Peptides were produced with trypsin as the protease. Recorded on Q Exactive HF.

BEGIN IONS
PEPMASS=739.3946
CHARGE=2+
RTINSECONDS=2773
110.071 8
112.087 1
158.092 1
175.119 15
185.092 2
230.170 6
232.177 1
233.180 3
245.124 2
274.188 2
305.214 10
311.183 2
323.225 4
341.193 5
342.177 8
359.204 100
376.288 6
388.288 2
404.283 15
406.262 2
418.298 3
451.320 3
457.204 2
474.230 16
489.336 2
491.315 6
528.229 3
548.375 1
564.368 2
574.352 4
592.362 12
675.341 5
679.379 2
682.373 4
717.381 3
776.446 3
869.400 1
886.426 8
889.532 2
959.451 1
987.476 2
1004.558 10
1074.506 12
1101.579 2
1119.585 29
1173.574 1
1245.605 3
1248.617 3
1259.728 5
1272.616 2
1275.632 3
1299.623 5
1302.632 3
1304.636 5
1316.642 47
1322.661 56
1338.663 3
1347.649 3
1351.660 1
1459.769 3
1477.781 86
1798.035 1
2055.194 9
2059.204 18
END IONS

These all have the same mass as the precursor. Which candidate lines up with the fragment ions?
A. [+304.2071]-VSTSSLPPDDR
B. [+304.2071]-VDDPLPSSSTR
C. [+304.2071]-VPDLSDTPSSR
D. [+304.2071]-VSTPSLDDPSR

D: [+304.2071]-VSTPSLDDPSR. Compare the matched b and y ions: 7 for A, 3 for B, 3 for C and 13 for D.

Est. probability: 0.99
Ion assignments: y(3) 359.20, precursor 1477.78, b(8) 1119.59, y(4) 474.23, y(1) 175.12, b(1) 404.28, b(3) 592.36, y(10) 1074.51, b(7) 1004.56, whole tag 305.21, y(8) 886.43, y(3)-NH3 342.18, a(1) 376.29, b(2) 491.32, y(3)-H2O 341.19, b(3)-H2O 574.35, internal PSLDD 528.23, b(5) 776.45, internal PS 185.09, a(3) 564.37, y(9) 987.48, b(6) 889.53, y(2)-NH3 245.12, b(8)-H2O 1101.58, y(4)-NH3 457.20, y(1)-NH3 158.09, immonium R-NH3 112.09, y(8)-NH3 869.40